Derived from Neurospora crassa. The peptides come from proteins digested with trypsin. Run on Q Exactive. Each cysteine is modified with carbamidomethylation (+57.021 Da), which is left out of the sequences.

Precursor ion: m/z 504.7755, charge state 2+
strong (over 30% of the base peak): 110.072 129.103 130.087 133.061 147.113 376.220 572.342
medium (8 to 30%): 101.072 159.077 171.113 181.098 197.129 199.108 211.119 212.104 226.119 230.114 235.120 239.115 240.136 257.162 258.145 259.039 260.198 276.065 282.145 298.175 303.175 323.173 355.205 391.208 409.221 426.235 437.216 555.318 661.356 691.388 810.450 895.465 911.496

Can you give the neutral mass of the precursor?
Neutral mass: 1007.536 Da; formula: (m/z − 1.00728) × 2.

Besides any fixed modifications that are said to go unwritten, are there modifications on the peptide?
No, nothing to report.

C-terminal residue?
That is lysine (K).

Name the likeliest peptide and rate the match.
PTTHPVTQK, probability 0.99

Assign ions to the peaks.
- y1, 147.113
- y3, 376.220
- y5, 572.342
- y6^2, 355.205
- y7, 810.450
- y8, 911.496
- b2, 199.108
- b4, 437.216
- y1-18, 129.103
- y1-17, 130.087
- y2-18, 257.162
- y2-17, 258.145
- y5-17, 555.318
- y6-18, 691.388
- b2-18, 181.098
- b3-18, 282.145
- a2, 171.113
- a4, 409.221
- int PV, 197.129
- int TH-28, 211.119
- int TQ-18, 212.104
- int TQ, 230.114
- int HP, 235.120
- int TH, 239.115
- int PVT, 298.175
- int PVTQ, 426.235
- imm(Q), 101.072
- imm(H), 110.072

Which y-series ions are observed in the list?
y1, y3, y5, y6, y7 and y8.

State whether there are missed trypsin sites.
There are none.